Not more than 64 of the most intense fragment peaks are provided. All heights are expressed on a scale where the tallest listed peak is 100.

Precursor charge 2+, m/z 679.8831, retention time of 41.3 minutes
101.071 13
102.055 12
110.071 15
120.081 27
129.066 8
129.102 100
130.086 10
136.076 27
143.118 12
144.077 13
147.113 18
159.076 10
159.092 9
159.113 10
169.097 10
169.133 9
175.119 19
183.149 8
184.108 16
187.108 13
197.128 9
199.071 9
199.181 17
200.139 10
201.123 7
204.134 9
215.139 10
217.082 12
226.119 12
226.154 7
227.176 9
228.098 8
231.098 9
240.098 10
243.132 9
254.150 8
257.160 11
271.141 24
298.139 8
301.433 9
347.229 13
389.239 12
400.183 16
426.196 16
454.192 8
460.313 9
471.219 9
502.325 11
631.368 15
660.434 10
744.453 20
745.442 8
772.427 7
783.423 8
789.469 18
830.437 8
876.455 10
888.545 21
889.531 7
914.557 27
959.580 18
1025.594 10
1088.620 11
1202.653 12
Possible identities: {"(+57.02)-VNEAVESLLSLK": "85%"}
Modified residues: carbamidomethylation on the N-terminus
Calculated monoisotopic mass: 1357.7453 Da
Backbone bonds with an ion: 9 of 11
Explained peaks:
| m/z | ion |
|---|---|
| 129.102 | a1 |
| 271.141 | b2 |
| 888.545 | y8 |
| 147.113 | y1 |
| 789.469 | y7 |
| 959.580 | y9 |
| 400.183 | b3 |
| 347.229 | y3 |
| 1202.653 | y11 |
| 102.055 | Imm-E |
| 1088.620 | y10 |
| 660.434 | y6 |
| 130.086 | y1-NH3 |
| 471.219 | b4 |
| 460.313 | y4 |
| 454.192 | b4-NH3 |

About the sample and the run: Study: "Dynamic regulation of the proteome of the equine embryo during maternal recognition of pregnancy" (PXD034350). Sample from Equus caballus. Sample details: material: embryo (conceptus). Digestion protease: trypsin. Instrument: Q Exactive HF (fragmentation by HCD).